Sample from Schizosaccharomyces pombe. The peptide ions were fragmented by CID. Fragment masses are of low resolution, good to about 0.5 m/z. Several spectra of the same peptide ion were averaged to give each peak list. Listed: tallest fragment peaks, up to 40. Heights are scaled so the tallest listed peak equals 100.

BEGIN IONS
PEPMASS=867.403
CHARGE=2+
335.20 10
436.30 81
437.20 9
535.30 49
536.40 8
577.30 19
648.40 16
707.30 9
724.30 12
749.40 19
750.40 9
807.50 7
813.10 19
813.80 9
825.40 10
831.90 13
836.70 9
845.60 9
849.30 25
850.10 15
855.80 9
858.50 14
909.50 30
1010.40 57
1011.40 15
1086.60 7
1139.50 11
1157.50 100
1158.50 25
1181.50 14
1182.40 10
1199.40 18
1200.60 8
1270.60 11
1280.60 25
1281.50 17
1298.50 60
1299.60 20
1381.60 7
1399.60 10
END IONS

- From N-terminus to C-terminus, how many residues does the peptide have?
  14 residues.

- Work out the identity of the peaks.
  335.20,y2+ +C(cam)R
436.30,y3+ +T
535.30,y4+ +V
648.40,y5+ +L
749.40,y6+ +T
909.50,y7+ +C(cam)
1010.40,y8+ +T
1157.50,y9+ +F
1270.60,y10+ +I
831.90,y13++ +YND
577.30,b5+
724.30,b6+ +F
825.40,b7+ +T
1086.60,b9+ +C(cam)T
1199.40,b10+ +L
1298.50,b11+ +V
1399.60,b12+ +T
1139.50,y9-H2O+
707.30,b6-NH3+
807.50,b7-H2O+
1181.50,b10-H2O+
1280.60,b11-H2O+
1381.60,b12-H2O+
858.50,precursor-H2O++
437.20,y3+ M+1
536.40,y4+ M+1
750.40,y6+ M+1
1011.40,y8+ M+1
1158.50,y9+ M+1
1182.40,b10-H2O+ M+1
1200.60,b10+ M+1
1281.50,b11-H2O+ M+1
1299.60,b11+ M+1

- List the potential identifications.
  {"AYNDIFTC(cam)TLVTC(cam)R": 0.99}

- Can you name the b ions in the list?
  b5, b6, b7, b9, b10, b11 and b12.

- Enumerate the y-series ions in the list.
  y2, y3, y4, y5, y6, y7, y8, y9, y10 and y13.

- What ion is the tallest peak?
  Assignment for m/z 1157.50: y9+, i.e. the last 9 residues (FTCTLVTCR), charge 1+.